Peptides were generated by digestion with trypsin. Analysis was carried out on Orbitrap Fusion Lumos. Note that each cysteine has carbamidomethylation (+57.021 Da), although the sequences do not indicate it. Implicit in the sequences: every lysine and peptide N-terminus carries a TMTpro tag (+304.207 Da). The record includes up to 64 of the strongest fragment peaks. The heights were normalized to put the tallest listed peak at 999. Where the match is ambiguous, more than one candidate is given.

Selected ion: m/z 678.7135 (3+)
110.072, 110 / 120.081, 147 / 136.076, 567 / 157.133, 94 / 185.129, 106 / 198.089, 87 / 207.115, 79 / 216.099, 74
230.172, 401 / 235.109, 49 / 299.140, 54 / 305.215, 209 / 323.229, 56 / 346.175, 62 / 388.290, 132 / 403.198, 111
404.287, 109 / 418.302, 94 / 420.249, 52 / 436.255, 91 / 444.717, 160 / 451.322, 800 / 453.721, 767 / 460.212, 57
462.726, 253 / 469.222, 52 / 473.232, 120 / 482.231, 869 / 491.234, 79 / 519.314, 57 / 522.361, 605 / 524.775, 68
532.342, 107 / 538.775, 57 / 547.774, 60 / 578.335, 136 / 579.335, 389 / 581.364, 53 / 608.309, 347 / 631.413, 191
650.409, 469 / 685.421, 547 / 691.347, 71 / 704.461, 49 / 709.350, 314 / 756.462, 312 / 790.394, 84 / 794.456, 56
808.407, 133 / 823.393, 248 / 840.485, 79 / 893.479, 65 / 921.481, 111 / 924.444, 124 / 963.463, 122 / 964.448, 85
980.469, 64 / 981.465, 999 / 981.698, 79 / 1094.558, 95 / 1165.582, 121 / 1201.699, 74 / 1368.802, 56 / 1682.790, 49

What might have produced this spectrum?
MGDTNTGLALAYAK (high)

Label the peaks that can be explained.
451.322 -> y1+ +K, 522.361 -> y2+ +A, 685.421 -> y3+ +Y, 756.462 -> y4+ +A, 436.255 -> b1+ +M, 608.309 -> b3+ +GD, 709.350 -> b4+ +T, 823.393 -> b5+ +N, 924.444 -> b6+ +T, 981.465 -> b7+ +G, 1094.558 -> b8+ +L, 1165.582 -> b9+ +A, 691.347 -> b4-H2O+, 963.463 -> b7-H2O+, 964.448 -> b7-NH3+, 157.133 -> internal-LA-CO, 185.129 -> internal-LA, 198.089 -> internal-TN-H2O, 207.115 -> internal-AY-CO, 216.099 -> internal-TN, 235.109 -> internal-AY, 136.076 -> imm Y, 305.215 -> whole tag

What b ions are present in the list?
b1, b3, b4, b5, b6, b7, b8 and b9.